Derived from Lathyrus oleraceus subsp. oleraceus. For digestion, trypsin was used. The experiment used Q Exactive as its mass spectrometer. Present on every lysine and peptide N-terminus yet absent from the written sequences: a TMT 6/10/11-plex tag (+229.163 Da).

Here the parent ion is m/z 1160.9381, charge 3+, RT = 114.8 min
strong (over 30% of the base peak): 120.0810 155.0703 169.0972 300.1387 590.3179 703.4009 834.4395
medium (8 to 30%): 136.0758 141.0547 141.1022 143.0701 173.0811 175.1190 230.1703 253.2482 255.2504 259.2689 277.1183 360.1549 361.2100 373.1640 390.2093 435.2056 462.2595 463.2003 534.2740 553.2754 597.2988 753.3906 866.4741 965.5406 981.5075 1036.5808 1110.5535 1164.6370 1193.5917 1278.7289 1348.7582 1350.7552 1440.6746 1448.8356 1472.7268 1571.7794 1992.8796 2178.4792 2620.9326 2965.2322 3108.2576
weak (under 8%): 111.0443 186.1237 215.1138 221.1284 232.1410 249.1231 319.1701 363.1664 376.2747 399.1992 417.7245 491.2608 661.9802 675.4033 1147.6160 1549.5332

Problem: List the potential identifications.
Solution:
* MTQIMFETFNVPAMYVAIQAVLSLYASGR (firm, 99%)

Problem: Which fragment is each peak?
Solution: Imm-F at 120.0810 | Imm-Y at 136.0758 | internal PA-CO at 141.1022 | internal PA at 169.0972 | y1 at 175.1190 | y2-NH3 at 215.1138 | internal TF-CO at 221.1284 | whole tag at 230.1703 | y2 at 232.1410 | internal TF at 249.1231 | internal FE at 277.1183 | internal PAM at 300.1387 | y3 at 319.1701 | b1 at 361.2100 | internal TFN at 363.1664 | y4 at 390.2093 | b2 at 462.2595 | internal PAMY at 463.2003 | y5 at 553.2754 | b3 at 590.3179 | a4 at 675.4033 | b4 at 703.4009 | y7 at 753.3906 | b5 at 834.4395 | y8 at 866.4741 | y9 at 965.5406 | b6 at 981.5075 | y10 at 1036.5808 | b7 at 1110.5535 | y11-NH3 at 1147.6160 | y11 at 1164.6370 | b8-H2O at 1193.5917 | y13 at 1348.7582 | b10 at 1472.7268 | b11 at 1571.7794

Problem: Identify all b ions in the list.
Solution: b1, b2, b3, b4, b5, b6, b7, b10 and b11.

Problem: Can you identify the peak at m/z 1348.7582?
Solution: m/z 1348.7582 is due to y13, that is, the last 13 residues (AIQAVLSLYASGR), charge 1+.

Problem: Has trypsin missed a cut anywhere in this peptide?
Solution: Missed sites: 0.

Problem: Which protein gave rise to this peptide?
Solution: Actin-1 (P30164, Pisum sativum), residues 120 to 148 (other genes whose proteins hold it: 4).